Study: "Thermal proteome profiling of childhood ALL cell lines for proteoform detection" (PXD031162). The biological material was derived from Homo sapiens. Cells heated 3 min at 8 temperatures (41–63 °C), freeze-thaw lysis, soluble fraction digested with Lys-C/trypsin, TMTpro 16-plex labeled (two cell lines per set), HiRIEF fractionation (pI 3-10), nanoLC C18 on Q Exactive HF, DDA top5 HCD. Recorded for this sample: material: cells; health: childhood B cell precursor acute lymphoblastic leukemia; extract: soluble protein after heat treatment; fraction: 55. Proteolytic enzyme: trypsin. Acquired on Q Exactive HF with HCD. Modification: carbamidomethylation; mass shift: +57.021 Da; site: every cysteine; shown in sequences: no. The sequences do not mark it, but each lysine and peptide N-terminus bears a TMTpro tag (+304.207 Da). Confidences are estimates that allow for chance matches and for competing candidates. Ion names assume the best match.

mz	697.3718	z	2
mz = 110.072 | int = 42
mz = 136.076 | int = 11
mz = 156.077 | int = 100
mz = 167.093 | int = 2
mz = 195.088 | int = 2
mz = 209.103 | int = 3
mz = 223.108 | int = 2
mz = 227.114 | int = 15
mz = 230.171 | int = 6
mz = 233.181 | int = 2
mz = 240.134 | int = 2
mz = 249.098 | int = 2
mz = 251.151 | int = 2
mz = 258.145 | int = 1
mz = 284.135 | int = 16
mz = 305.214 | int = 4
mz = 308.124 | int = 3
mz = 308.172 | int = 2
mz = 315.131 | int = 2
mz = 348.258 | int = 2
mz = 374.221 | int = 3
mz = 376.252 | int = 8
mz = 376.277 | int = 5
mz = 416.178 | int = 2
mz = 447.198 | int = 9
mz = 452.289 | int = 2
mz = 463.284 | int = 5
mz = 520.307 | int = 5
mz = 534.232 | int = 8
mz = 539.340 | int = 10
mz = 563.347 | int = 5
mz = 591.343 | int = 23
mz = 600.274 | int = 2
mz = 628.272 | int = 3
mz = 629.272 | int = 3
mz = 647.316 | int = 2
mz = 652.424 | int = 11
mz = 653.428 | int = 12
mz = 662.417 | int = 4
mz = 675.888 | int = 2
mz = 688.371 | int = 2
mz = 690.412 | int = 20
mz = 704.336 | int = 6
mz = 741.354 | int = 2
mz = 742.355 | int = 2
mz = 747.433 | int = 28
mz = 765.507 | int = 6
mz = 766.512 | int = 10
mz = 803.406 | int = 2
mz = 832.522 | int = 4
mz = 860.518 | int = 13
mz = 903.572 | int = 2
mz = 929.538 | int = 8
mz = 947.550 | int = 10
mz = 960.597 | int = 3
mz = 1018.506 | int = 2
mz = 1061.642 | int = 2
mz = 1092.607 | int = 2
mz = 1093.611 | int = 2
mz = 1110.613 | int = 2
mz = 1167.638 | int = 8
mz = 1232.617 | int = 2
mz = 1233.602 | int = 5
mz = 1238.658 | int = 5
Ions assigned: 156.077 y1, 227.114 y2, 284.135 y3, 447.198 y4, 534.232 y5, 647.316 y6, 704.336 y7, 803.406 y8, 1018.506 y11, 376.252 b1, 463.284 b2, 520.307 b3, 591.343 b4, 690.412 b5, 747.433 b6, 860.518 b7, 947.550 b8, 1110.613 b9, 1167.638 b10, 209.103 y2-H2O, 929.538 b8-H2O, 1092.607 b9-H2O, 348.258 a1, 563.347 a4, 662.417 a5, 832.522 a7, 688.371 precursor-H2O 2+, 240.134 internal GLS-H2O, 258.145 internal GLS, 308.124 internal SYG, 110.072 imm H, 136.076 imm Y, 305.214 cleaved tag, 1093.611 b9-H2O 13C
Peptide: ASGAVGLSYGAH
Match confidence: 99%
Not ruled out: none in contention
Modifications: only the fixed ones
Monoisotopic mass: 1392.7322 Da
Error: -2.3 ppm
Matched intensity: 77%
Backbone bonds with an ion: 11 of 11
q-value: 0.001
Residues the ladder does not order: none